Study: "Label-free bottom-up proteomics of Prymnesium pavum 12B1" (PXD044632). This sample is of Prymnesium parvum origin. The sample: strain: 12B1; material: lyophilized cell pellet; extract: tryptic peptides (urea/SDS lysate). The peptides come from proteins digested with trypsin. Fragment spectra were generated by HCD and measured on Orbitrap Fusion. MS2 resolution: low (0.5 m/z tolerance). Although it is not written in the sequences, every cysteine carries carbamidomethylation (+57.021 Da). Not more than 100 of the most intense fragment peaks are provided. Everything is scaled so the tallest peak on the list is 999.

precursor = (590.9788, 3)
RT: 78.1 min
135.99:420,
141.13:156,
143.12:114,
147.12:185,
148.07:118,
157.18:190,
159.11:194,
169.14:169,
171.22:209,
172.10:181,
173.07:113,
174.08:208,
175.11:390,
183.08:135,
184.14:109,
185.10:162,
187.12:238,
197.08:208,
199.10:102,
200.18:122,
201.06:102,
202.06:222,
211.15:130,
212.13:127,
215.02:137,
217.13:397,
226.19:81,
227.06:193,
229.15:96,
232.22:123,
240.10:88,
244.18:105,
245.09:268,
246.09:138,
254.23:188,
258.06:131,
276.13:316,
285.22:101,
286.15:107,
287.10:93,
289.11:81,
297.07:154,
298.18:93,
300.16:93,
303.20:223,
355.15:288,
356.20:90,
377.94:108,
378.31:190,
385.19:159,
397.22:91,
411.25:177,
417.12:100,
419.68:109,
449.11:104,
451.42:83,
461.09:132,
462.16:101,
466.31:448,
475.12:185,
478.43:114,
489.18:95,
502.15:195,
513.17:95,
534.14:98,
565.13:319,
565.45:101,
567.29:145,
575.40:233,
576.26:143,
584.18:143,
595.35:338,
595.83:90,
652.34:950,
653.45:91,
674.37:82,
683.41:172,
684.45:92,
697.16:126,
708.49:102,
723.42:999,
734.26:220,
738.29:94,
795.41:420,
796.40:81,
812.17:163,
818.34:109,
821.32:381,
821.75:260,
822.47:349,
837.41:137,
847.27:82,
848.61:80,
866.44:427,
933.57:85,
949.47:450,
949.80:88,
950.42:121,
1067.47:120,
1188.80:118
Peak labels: [(175.11, "y1"), (232.22, "y2"), (303.20, "y3"), (466.31, "y4"), (565.13, "y5"), (652.34, "y6"), (723.42, "y7"), (229.15, "b2"), (385.19, "b3"), (595.35, "b5"), (821.32, "b7"), (411.25, "b7^2"), (949.47, "b8"), (285.22, "y3-18"), (286.15, "y3-17"), (211.15, "b2-18"), (674.37, "b6-18"), (135.99, "immonium Y")]
Assignment: MPRPLPEQVASVYAGR
Reliability: secure, 99%
Mods: none | Molecular formula: C78H127N23O22S | Mass error: -5.7 ppm | Protein match: 50S ribosomal protein L17 (AB1Y20_016756, A0AB34IC79) | Protein positions: 178-193 | Species: Prymnesium parvum | Residues the ladder does not order: M1-P2, P4-L5, P6-E7